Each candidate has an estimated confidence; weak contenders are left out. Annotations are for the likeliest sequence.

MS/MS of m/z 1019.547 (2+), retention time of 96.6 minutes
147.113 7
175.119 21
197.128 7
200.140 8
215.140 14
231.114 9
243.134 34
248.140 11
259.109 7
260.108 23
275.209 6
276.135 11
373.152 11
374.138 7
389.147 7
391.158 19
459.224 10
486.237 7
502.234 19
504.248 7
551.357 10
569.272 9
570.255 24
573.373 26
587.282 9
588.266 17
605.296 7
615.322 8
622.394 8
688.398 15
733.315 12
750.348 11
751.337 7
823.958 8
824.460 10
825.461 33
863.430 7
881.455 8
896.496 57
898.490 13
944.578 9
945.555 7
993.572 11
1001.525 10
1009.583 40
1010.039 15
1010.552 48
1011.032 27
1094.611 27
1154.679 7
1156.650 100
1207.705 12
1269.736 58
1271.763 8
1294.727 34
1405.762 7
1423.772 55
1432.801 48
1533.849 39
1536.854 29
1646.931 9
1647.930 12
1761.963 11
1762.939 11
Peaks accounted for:
* 147.113 = y1
* 275.209 = y2
* 551.357 = y4
* 622.394 = y5
* 993.572 = y8
* 1094.611 = y9
* 1207.705 = y10
* 1294.727 = y11
* 1423.772 = y12
* 1536.854 = y13
* 898.490 = y15 2+
* 243.134 = b2
* 502.234 = b4
* 615.322 = b5
* 1405.762 = y12-H2O
* 823.958 = y14-H2O 2+
* 215.140 = a2
* 1010.552 = p-H2O 2+
* 1011.032 = p-NH3 2+
* 824.460 = y14-H2O 2+ M+1
Call: LEMQIESLTEELAYLKK - firm, 99%
Formula: C91H152N20O30S; Calculated mass: 2037.0704 Da; Share of listed intensity explained: 33%; Bond coverage: 11 of 16; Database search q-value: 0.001; Peptide ends: one end was not made by the enzyme; Residues the ladder does not order: L1-E2, M3-Q4, E10-L12, Y14-L15

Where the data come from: Biological source: Homo sapiens. Sample conditions: material: anti-Flag immunoprecipitate from whole-cell lysate; extract: Flag affinity pull-down, SDS-PAGE gel bands. Cleavage enzyme: trypsin. Instrument = Q Exactive HF; fragmentation = HCD.